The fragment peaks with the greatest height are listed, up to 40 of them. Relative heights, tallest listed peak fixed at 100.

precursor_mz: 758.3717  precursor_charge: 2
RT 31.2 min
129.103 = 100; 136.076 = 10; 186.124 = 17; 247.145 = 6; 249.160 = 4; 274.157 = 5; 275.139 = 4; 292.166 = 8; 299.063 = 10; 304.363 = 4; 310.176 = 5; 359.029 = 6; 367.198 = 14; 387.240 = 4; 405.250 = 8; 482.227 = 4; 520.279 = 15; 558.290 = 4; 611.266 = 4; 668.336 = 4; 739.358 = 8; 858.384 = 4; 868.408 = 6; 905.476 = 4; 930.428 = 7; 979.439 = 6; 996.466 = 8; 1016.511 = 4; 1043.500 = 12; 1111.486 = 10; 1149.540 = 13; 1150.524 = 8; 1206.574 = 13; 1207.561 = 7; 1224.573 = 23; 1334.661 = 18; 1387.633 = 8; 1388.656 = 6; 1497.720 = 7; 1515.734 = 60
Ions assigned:
310.176: y2 +KY
367.198: y3 +G
482.227: y4 +D
611.266: y5 +E
739.358: y6 +K
868.408: y7 +E
996.466: y8 +Q
1111.486: y9 +D
1224.573: y10 +L
1387.633: y11 +Y
292.166: b2 +KY
405.250: b3 +L
520.279: b4 +D
905.476: b7 +QEK
1149.540: b9 +ED
1206.574: b10 +G
1334.661: b11 +K
979.439: y8-17
1207.561: y10-17
274.157: b2-18
275.139: b2-17
387.240: b3-18
1016.511: b8-18
1515.734: precursor
186.124: int(GK)
136.076: immonium Y
ID: KYLDQEKEDGKY (99%)
Elemental formula: C67H102N16O24
Theoretical neutral mass: 1514.7253 Da
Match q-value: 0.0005
Protein's organism: Homo sapiens
Residues whose order the peaks leave open: none

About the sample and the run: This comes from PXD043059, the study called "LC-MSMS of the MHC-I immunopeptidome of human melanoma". Sample species: Homo sapiens. Sample conditions: extract: MHC class I immunoprecipitated peptides. Peptides analyzed as is, no protease digest. The peptides were measured on orbitrap.